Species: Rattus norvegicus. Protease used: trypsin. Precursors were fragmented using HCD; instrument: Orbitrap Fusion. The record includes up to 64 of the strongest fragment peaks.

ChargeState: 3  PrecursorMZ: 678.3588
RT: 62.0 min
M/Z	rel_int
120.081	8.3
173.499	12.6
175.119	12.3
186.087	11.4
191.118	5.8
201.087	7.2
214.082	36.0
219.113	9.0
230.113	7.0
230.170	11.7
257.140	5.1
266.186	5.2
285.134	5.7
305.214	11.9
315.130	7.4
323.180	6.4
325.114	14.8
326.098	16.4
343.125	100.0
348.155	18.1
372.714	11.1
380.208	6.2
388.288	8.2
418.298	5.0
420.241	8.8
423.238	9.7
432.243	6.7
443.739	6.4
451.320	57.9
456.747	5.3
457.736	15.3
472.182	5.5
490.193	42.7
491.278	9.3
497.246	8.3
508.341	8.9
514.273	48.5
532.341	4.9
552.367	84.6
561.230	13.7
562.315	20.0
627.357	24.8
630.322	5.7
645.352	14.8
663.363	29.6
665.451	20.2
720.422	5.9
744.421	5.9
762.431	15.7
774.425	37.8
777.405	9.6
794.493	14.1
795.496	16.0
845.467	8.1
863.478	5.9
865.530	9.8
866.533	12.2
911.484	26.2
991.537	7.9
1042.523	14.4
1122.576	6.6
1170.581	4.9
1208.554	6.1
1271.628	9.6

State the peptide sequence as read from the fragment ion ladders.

The neutral mass is 2032.055 Da for the 3+ precursor at m/z 678.3588.

y ladder from the C-terminus, baseline water + proton = 19.018:
y1 175.119: +156.101 = R
y? 514.273: +339.154 = a gap, left open
y? 627.357: +113.084 = L/I
y? 774.425: +147.068 = F
y? 911.484: +137.059 = H
y? 1042.523: +131.039 = M
y? 1170.581: +128.058 = Q
y? 1271.628: +101.047 = T
Last y -> MH+ (whole peptide): 761.43 = a gap, left open

b ions, from the N-terminus, starting at a proton (1.007):
b1 420.241: +419.234 = D with the terminal +304.21
b2 491.278: +71.037 = A
b3 562.315: +71.037 = A
b4 663.363: +101.048 = T
b5 762.431: +99.068 = V
b6 863.478: +101.047 = T
b7 991.537: +128.059 = Q
b8 1122.576: +131.039 = M

Together the steps give (tmtpro)-DAATVTQMHFL[gap 339.154]R, with each open stretch written as its mass. L is written for L/I.

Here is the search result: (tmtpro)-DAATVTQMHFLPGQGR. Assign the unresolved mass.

339.154 Da is PGQG, whose residues add up to 339.154.
The peptide's calculated mass is 2032.048 Da.

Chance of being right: 99%
Matched peaks:
  120.08 immonium F
  175.12 y1
  305.21 intact tag
  420.24 b1
  491.28 b2
  497.25 y5-NH3
  514.27 y5
  562.32 b3
  627.36 y6
  630.32 b9²⁺
  645.35 b4-H2O
  663.36 b4
  744.42 b5-H2O
  762.43 b5
  774.43 y7
  845.47 b6-H2O
  863.48 b6
  911.48 y8
  991.54 b7
  1042.52 y9
  1122.58 b8
  1170.58 y10
  1271.63 y11